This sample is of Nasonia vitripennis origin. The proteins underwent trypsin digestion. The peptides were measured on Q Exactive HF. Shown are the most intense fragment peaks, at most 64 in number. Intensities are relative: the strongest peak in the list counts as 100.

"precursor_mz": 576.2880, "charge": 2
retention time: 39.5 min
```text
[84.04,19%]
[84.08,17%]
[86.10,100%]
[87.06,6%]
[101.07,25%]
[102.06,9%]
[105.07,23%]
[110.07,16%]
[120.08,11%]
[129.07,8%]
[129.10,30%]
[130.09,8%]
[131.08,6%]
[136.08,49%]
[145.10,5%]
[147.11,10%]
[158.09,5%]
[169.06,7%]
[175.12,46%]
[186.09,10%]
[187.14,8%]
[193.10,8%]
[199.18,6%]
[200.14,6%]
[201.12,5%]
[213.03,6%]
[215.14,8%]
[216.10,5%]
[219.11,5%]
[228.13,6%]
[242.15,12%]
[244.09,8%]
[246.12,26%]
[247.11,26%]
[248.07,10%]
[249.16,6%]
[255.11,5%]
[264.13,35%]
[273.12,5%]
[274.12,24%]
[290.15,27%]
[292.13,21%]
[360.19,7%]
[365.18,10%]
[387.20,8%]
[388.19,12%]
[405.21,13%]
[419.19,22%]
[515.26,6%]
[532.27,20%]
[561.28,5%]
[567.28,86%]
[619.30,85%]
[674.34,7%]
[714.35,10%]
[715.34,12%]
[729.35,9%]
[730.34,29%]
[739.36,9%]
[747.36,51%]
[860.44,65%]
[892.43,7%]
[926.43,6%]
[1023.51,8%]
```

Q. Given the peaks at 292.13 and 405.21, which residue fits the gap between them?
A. Peak-to-peak difference 113.08; matches leucine or isoleucine (L/I), residue mass 113.08.

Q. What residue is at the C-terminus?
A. It is arginine (R).

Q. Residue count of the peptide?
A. Residues: 9.

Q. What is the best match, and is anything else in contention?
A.
1. QYLQSIEDR - 0.99

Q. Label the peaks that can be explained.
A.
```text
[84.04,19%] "imm E-H2O"
[84.08,17%] "n/a"
[86.10,100%] "imm L/I"
[87.06,6%] "n/a"
[101.07,25%] "a1"
[102.06,9%] "imm E"
[105.07,23%] "n/a"
[110.07,16%] "n/a"
[120.08,11%] "n/a"
[129.07,8%] "n/a"
[129.10,30%] "n/a"
[130.09,8%] "n/a"
[131.08,6%] "n/a"
[136.08,49%] "imm Y"
[145.10,5%] "n/a"
[147.11,10%] "n/a"
[158.09,5%] "y1-NH3"
[169.06,7%] "n/a"
[175.12,46%] "y1"
[186.09,10%] "n/a"
[187.14,8%] "n/a"
[193.10,8%] "n/a"
[199.18,6%] "n/a"
[200.14,6%] "n/a"
[201.12,5%] "internal-SI"
[213.03,6%] "n/a"
[215.14,8%] "n/a"
[216.10,5%] "internal-QS"
[219.11,5%] "n/a"
[228.13,6%] "n/a"
[242.15,12%] "internal-LQ"
[244.09,8%] "n/a"
[246.12,26%] "n/a"
[247.11,26%] "n/a"
[248.07,10%] "n/a"
[249.16,6%] "n/a"
[255.11,5%] "n/a"
[264.13,35%] "a2"
[273.12,5%] "y2-NH3"
[274.12,24%] "b2-H2O"
[290.15,27%] "y2"
[292.13,21%] "b2"
[360.19,7%] "n/a"
[365.18,10%] "y6-H2O++"
[387.20,8%] "b3-H2O"
[388.19,12%] "b3-NH3"
[405.21,13%] "b3"
[419.19,22%] "y3"
[515.26,6%] "b4-H2O"
[532.27,20%] "y4"
[561.28,5%] "n/a"
[567.28,86%] "p-H2O++"
[619.30,85%] "y5"
[674.34,7%] "n/a"
[714.35,10%] "n/a"
[715.34,12%] "n/a"
[729.35,9%] "y6-H2O"
[730.34,29%] "y6-NH3"
[739.36,9%] "n/a"
[747.36,51%] "y6"
[860.44,65%] "y7"
[892.43,7%] "n/a"
[926.43,6%] "n/a"
[1023.51,8%] "y8"
```

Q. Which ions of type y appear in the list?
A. y1, y2, y3, y4, y5, y6, y7 and y8.

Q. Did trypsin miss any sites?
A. No, none.

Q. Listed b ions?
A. b2 and b3.